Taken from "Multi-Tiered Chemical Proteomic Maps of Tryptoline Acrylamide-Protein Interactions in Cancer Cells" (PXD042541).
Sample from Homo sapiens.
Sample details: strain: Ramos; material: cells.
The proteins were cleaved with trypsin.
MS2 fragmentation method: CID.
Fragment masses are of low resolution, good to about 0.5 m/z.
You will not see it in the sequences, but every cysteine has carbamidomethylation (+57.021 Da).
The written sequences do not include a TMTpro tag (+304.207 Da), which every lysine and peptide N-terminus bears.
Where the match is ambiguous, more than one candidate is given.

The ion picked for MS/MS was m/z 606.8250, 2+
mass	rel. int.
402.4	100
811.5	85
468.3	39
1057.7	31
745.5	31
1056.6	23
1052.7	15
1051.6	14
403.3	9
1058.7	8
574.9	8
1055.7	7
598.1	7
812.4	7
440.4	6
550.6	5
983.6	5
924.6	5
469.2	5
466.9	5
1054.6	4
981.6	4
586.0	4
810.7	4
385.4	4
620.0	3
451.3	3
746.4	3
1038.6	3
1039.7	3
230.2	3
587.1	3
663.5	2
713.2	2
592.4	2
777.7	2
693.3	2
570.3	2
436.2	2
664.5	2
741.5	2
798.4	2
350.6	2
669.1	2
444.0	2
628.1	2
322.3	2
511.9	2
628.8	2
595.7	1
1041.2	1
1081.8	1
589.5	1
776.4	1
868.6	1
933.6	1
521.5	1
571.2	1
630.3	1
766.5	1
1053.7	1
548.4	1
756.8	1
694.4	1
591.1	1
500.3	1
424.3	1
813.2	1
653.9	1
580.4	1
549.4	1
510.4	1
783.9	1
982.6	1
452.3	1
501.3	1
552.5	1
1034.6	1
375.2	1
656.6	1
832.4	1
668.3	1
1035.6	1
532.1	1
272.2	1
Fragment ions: 402.4 y4 | 745.5 y7 +PMD | 468.3 b1 +Y | 811.5 b4 +PMD | 924.6 b5 +L | 981.6 b6 +G | 1038.6 b7 +G | 385.4 y4-NH3 | 440.4 a1 | 598.1 parent-H2O++ | 403.3 y4 iso1 | 469.2 b1 iso1 | 746.4 y7 iso1 | 812.4 b4 iso1 | 982.6 b6 iso1
Sequences that fit:
- YPMDLGGR (90%)
Modified residues: only the fixed ones
Formula: C47[13C]7H86N12[15N]2O15S
Protein: Derlin-1 (DERL1, Q9BUN8)
Location: 190-197
Species: Homo sapiens